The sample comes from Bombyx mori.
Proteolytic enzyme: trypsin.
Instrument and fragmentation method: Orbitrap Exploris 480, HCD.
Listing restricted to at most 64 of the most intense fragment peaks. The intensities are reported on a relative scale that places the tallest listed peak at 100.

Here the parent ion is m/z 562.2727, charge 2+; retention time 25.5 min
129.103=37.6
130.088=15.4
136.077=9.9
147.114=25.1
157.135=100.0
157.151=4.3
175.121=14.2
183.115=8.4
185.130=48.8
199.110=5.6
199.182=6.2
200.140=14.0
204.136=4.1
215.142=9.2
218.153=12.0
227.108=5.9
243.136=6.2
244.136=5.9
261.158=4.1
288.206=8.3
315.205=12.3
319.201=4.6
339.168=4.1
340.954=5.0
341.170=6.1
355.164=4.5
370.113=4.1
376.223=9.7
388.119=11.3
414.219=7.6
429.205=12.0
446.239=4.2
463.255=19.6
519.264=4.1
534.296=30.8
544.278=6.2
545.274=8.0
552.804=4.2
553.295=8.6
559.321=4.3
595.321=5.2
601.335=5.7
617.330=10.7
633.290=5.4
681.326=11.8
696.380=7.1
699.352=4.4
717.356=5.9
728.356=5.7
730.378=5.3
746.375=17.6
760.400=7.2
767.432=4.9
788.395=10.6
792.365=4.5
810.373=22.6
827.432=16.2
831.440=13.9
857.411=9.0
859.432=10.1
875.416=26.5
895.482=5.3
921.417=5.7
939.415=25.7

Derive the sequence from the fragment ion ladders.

Since the precursor at m/z 562.2727 has charge 2+, its neutral mass is 1122.531 Da.

y ions: C-terminus first, starting mass water plus a proton (19.018):
y1 147.114: +128.096 = K
y2 218.153: +71.039 = A
y3 319.201: +101.048 = T
y4 376.223: +57.022 = G
y5 463.255: +87.032 = S
y6 534.296: +71.041 = A
y7 681.326: +147.030 = M(+15.99)
y8 810.373: +129.047 = E
y9 939.415: +129.042 = E
How far from the last y ion to MH+? 184.12 = a gap (could be A + L/I, in either order)

Result: [184.12]EEM[Oxidation]ASGTAK, incomplete where a mass is shown.

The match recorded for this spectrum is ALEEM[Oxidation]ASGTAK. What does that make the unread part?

The gap of 184.12 is AL, calculated 184.121.
The whole peptide comes to 1122.523 Da, against 1122.531 measured.

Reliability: 0.99
Fragment ions: [(147.114, "y1"), (218.153, "y2"), (319.201, "y3"), (376.223, "y4"), (463.255, "y5"), (534.296, "y6"), (681.326, "y7"), (341.170, "y7++"), (810.373, "y8"), (939.415, "y9"), (185.130, "b2"), (129.103, "y1-H2O"), (130.088, "y1-NH3"), (200.140, "y2-H2O"), (617.330, "y7-CH4SO"), (746.375, "y8-CH4SO"), (792.365, "y8-H2O"), (875.416, "y9-CH4SO"), (921.417, "y9-H2O"), (157.135, "a2"), (215.142, "LE-CO internal"), (243.136, "LE internal")]